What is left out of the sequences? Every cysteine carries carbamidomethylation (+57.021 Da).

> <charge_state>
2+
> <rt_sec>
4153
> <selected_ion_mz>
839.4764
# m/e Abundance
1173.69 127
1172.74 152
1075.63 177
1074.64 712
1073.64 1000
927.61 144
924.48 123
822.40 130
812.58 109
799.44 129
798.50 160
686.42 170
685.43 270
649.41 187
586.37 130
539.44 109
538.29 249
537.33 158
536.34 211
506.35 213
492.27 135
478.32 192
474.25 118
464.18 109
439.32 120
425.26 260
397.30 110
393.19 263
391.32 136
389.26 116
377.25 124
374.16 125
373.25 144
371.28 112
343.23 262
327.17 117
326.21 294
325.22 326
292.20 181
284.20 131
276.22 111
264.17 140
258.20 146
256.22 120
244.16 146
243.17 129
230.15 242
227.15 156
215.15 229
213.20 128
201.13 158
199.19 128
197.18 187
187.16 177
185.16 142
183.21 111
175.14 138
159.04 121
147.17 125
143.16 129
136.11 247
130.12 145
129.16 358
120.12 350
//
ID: ITQYVPEVVLFIEK - 0.99
Chemical formula: C81H128N16O22
Mass error: -0.4 ppm
Bond coverage: 9 of 13
Protein match: Cysteine--tRNA ligase, cytoplasmic (A0A913YE39)
Location: 46-59
Observed mass: 1676.938 Da
Order taken from the database: I1-T2, P6-V9
Ion assignments: 147.17 = y1; 276.22 = y2; 389.26 = y3; 536.34 = y4; 649.41 = y5; 1073.64 = y9; 1172.74 = y10; 215.15 = b2; 343.23 = b3; 506.35 = b4; 129.16 = y1-H2O; 258.20 = y2-H2O; 371.28 = y3-H2O; 197.18 = b2-H2O; 325.22 = b3-H2O; 685.43 = b6-NH3; 187.16 = a2; 478.32 = a4; 120.12 = imm. F; 136.11 = imm. Y; 1074.64 = y9 13C; 1173.69 = y10 13C

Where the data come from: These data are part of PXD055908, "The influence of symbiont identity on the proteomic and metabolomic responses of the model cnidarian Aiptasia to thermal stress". Source species: Exaiptasia diaphana. The study asks how the identity of the dinoflagellate symbiont (native Breviolum minutum versus non-native Symbiodinium microadriaticum or Durusdinium trenchii) shapes the host proteome and metabolome response of the anemone Aiptasia to heat stress. Inoculated anemones were kept at control temperature or ramped to 32 °C, with 5 replicate jars per symbiont and temperature, and the host fraction was analysed. Host fraction separated from symbionts by centrifugation, freeze-dried; proteins from metabolite-extraction pellet by filter-aided prep (SDC, reduction, alkylation, trypsin), C18 desalting; nanoLC C18 gradient, Orbitrap Fusion Lumos DDA top-20 HCD, ion-trap MS2. Experimental condition: material: host tissue fraction (symbionts removed). The digestion used trypsin. Instrument: Orbitrap Fusion Lumos (fragmentation by HCD). Fragment m/z values are accurate only to about 0.5.